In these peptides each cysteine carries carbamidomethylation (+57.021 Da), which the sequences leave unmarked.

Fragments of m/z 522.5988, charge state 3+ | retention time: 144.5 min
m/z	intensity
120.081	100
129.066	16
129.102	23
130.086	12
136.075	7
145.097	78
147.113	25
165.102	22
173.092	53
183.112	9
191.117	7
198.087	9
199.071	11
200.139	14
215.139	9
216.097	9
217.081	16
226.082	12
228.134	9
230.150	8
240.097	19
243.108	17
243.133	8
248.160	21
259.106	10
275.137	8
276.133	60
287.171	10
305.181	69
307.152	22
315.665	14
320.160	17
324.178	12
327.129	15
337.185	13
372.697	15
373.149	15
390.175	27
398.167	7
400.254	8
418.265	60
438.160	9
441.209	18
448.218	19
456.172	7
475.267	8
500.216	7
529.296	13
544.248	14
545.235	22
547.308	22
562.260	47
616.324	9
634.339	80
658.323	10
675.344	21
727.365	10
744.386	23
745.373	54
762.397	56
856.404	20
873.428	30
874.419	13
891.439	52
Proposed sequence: TAFQNIEQSELGTK, 99%
PTMs: none
Chemical formula: C67H108N18O25
Calculated mass: 1564.7733 Da
Precursor mass error: +0.8 ppm
Cleavages seen: 12 of 13
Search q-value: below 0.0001
Protein: Apolipoprotein C-I (apoc1, E9QDI1)
Residues: 51-64
Order not shown by the fragments: T1-A2
Assignments: y1 = 147.113 | y2 = 248.160 | y3 = 305.181 | y4 = 418.265 | y5 = 547.308 | y6 = 634.339 | y7 = 762.397 | y8 = 891.439 | b2 = 173.092 | b3 = 320.160 | b4 = 448.218 | b5 = 562.260 | b6 = 675.344 | y1-H2O = 129.102 | y1-NH3 = 130.086 | y2-H2O = 230.150 | y3-H2O = 287.171 | y4-H2O = 400.254 | y5-H2O = 529.296 | y6-H2O = 616.324 | y7-H2O = 744.386 | y7-NH3 = 745.373 | y7-H2O^2+ = 372.697 | y8-H2O = 873.428 | y8-NH3 = 874.419 | b5-H2O = 544.248 | b5-NH3 = 545.235 | b6-NH3 = 658.323 | a2 = 145.097 | QS-H2O internal = 198.087 | SE-H2O internal = 199.071 | NI-CO internal = 200.139 | IE-CO internal = 215.139 | QS internal = 216.097 | SE internal = 217.081 | NI internal = 228.134 | QN internal = 243.108 | IE internal = 243.133 | FQ internal = 276.133 | FQN internal = 390.175 | F immonium = 120.081

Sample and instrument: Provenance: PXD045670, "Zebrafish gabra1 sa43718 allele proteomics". The sample originates from Danio rerio. Sample details: material: whole brain homogenate. Digest: trypsin. What were the spectra measured on? Q Exactive.